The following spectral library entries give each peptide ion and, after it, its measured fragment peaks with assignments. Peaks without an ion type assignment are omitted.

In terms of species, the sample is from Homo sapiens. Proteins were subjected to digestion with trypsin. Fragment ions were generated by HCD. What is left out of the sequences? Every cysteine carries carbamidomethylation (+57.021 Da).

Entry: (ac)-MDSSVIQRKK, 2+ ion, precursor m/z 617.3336
[101.071, 8%] [Q immonium]
[104.053, 32%] [M immonium]
[112.088, 8%] [R-NH3 immonium]
[129.102, 37%] [y1-H2O]
[130.086, 30%] [y1-NH3]
[146.063, 70%] [a1]
[147.113, 40%] [y1]
[157.061, 9%] [internal-SS-H2O]
[174.058, 84%] [b1]
[175.073, 14%] [internal-SS]
[185.056, 4%] [internal-DS-H2O]
[203.067, 5%] [internal-DS]
[275.208, 11%] [y2]
[289.085, 63%] [b2]
[348.123, 10%] [a3]
[358.107, 22%] [b3-H2O]
[376.118, 13%] [b3]
[386.266, 13%] [y6(2+)]
[413.262, 9%] [internal-QRK]
[429.781, 13%] [y7(2+)]
[431.312, 21%] [y3]
[445.139, 57%] [b4-H2O]
[463.150, 12%] [b4]
[464.291, 4%] [y8-H2O(2+)]
[473.295, 59%] [y8(2+)]
[521.806, 4%] [y9-H2O(2+)]
[522.304, 5%] [y9-H2O(2+)+i]
[526.344, 15%] [internal-IQRK]
[530.809, 34%] [y9(2+)]
[542.343, 9%] [y4-NH3]
[544.207, 35%] [b5-H2O]
[559.368, 62%] [y4]
[562.221, 4%] [b5]
[608.332, 30%] [precursor-H2O(2+)]
[655.429, 12%] [y5-NH3]
[672.452, 100%] [y5]
[771.523, 48%] [y6]
[841.527, 8%] [y7-NH3]
[858.553, 52%] [y7]
[945.585, 31%] [y8]
[959.462, 9%] [b8]
[1060.612, 54%] [y9]
[1087.554, 20%] [b9]
Confidence: 99%

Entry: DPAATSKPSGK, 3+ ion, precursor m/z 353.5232
[115.088, 11%] [internal-AA-CO]
[129.103, 56%] [y1-H2O]
[130.087, 4%] [y1-NH3]
[141.103, 9%] [internal-PA-CO]
[143.083, 10%] [internal-AA]
[145.098, 4%] [internal-AT-CO]
[147.114, 6%] [y1]
[161.093, 2%] [internal-TS-CO]
[169.099, 10%] [internal-PA]
[171.078, 2%] [internal-TS-H2O]
[173.094, 5%] [internal-AT]
[185.094, 44%] [a2]
[186.125, 4%] [y2-H2O]
[189.089, 2%] [internal-TS]
[194.615, 24%] [y4(2+)]
[195.078, 4%] [b2-H2O]
[198.125, 5%] [internal-SK-H2O]
[204.136, 13%] [y2]
[213.089, 17%] [b2]
[216.136, 9%] [internal-SK]
[224.104, 3%] [internal-PSG-H2O]
[226.121, 1%] [internal-AAT-H2O]
[240.136, 7%] [internal-PAA]
[242.115, 4%] [internal-PSG]
[244.132, 3%] [internal-AAT]
[256.131, 1%] [a3]
[258.663, 1%] [y5(2+)]
[260.126, 4%] [internal-ATS]
[266.115, 4%] [b3-H2O]
[273.157, 3%] [y3-H2O]
[284.126, 12%] [b3]
[291.169, 19%] [y3]
[299.174, 2%] [internal-TSK-H2O]
[302.179, 9%] [y6(2+)]
[315.181, 32%] [y10(3+)]
[317.184, 2%] [internal-TSK]
[327.169, 1%] [b7-H2O(2+)]
[336.171, 2%] [b7(2+)]
[341.185, 3%] [internal-PAAT]
[343.698, 7%] [y7-H2O(2+)]
[355.163, 3%] [b4]
[370.211, 13%] [y4-H2O]
[379.216, 10%] [y8-H2O(2+)]
[388.222, 100%] [y4]
[414.735, 13%] [y9-H2O(2+)]
[423.741, 22%] [y9(2+)]
[428.218, 2%] [b9(2+)]
[438.201, 3%] [b5-H2O]
[456.212, 1%] [b5]
[472.268, 7%] [y10(2+)]
[498.303, 2%] [y5-H2O]
[516.319, 8%] [y5]
[556.313, 2%] [internal-PAATSK]
[585.340, 3%] [y6-H2O]
[603.350, 24%] [y6]
[686.388, 3%] [y7-H2O]
[704.399, 28%] [y7]
[757.425, 1%] [y8-H2O]
[775.437, 8%] [y8]
[846.470, 4%] [y9]
Confidence: 99%

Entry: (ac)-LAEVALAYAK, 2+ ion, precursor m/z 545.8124
[128.107, 100%] [a1]
[129.102, 29%] [y1-H2O]
[130.086, 12%] [y1-NH3]
[136.076, 14%] [Y immonium]
[147.113, 35%] [y1]
[199.144, 45%] [a2]
[201.088, 7%] [internal-AE]
[209.130, 9%] [b2-H2O]
[218.150, 19%] [y2]
[227.139, 35%] [b2]
[256.167, 9%] [internal-ALA]
[284.195, 10%] [internal-VAL]
[300.155, 9%] [internal-AEV]
[356.182, 24%] [b3]
[381.214, 21%] [y3]
[452.250, 23%] [y4]
[565.337, 10%] [y5]
[636.372, 45%] [y6]
[735.440, 29%] [y7]
[864.484, 43%] [y8]
[935.522, 29%] [y9]
Confidence: 99%